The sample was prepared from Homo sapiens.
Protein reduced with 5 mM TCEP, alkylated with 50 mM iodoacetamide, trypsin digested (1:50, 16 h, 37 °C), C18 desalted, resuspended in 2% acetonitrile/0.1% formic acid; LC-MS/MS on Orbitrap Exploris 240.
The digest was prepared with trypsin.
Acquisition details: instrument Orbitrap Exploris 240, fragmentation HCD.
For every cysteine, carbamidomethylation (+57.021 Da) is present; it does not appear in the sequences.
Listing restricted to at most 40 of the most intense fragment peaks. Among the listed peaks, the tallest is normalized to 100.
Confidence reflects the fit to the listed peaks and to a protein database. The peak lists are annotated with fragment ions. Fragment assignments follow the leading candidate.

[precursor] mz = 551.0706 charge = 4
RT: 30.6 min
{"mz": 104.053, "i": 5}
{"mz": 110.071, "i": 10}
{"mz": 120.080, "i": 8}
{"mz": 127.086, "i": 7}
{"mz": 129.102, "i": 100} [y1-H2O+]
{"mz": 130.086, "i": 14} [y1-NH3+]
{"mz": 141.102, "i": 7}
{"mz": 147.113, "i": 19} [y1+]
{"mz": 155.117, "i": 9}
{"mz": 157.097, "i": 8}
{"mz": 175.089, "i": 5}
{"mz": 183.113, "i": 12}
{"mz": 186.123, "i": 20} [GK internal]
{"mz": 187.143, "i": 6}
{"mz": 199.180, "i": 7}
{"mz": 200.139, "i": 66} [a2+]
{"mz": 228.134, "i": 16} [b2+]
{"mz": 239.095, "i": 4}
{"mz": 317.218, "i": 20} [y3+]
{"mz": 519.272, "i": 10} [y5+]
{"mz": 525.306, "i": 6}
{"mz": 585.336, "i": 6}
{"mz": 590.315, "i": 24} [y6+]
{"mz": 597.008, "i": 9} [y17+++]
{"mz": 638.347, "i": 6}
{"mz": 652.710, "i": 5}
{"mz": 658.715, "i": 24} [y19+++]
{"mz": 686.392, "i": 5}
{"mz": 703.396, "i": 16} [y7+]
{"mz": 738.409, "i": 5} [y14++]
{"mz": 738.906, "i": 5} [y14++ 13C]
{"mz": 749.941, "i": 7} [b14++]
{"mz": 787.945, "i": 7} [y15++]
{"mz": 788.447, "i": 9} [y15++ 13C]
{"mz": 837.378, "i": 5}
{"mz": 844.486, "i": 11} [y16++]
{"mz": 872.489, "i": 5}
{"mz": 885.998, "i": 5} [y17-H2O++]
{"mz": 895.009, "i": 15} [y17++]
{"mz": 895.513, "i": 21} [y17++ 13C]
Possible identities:
  NIGKTLVTRTQGTKIASDGLK | near certain, 99%
Molecular formula: C94H169N29O31
Theoretical neutral mass: 2200.2539 Da
Mass error: -0.3 ppm
Intensity explained: 77%
Backbone bonds with an ion: 10 of 20
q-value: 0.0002
From protein: Small ribosomal subunit protein eS1 (RPS3A, P61247)
Neutral mass: 2200.253 Da